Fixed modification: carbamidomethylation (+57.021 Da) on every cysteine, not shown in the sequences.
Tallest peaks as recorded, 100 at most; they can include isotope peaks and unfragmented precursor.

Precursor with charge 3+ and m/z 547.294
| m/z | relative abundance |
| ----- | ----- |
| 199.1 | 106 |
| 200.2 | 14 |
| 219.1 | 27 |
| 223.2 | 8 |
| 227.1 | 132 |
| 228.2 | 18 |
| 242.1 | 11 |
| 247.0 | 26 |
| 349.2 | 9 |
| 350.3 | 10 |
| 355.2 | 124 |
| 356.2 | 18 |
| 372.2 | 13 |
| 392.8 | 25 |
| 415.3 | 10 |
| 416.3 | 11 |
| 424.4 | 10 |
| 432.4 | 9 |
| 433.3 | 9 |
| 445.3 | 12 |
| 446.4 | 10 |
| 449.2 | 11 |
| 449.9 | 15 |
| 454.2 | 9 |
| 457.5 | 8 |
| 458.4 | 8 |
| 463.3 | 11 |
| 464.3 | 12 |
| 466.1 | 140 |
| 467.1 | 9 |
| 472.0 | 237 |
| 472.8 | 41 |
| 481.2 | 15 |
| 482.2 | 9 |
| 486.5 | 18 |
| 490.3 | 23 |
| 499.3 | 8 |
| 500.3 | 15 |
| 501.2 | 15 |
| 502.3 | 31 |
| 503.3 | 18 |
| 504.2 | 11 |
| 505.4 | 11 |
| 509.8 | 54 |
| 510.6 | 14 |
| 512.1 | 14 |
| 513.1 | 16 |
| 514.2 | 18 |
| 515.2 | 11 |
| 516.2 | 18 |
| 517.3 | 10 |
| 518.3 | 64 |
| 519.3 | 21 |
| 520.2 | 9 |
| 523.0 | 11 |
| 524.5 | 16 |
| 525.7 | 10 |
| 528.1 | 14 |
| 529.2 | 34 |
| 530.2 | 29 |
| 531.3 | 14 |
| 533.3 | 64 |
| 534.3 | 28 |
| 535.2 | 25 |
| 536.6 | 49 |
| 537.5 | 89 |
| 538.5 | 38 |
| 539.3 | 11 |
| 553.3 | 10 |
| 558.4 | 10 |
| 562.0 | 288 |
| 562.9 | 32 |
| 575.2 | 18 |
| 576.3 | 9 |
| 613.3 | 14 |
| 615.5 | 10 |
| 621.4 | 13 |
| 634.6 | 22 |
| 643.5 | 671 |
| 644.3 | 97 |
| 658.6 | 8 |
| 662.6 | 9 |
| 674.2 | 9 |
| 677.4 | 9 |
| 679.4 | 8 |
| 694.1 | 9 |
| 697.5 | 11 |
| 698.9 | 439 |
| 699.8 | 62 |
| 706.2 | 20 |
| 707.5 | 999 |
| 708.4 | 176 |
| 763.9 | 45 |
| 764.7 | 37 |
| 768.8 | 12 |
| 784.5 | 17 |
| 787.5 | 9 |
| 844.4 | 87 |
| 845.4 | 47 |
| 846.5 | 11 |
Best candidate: LLQYGPALSSHTPAGK
Chance of being right: 0.99
Modifications: none; Theoretical neutral mass: 1638.8730 Da; Intensity explained: 57%; Cleavages seen: 6 of 15; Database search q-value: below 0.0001; Measured neutral mass: 1638.860 Da
Interpreted peaks: a2 (199.1), b2 (227.1), b3 (355.2), b3 isotope (356.2), y8++ (392.8), y14-H2O+++ (466.1), y14+++ or b9++ (472.0), a4 (490.3), b4 (518.3), b4 isotope (519.3), y11++ (533.3), y12++ (562.0), y13++ (643.5), y14++ (707.5), y15++ (763.9)

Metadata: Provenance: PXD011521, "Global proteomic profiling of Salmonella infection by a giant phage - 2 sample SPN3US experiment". The sample was digested using trypsin. Data acquired on LTQ Orbitrap Velos. Expect fragment mass errors of up to 0.5 m/z.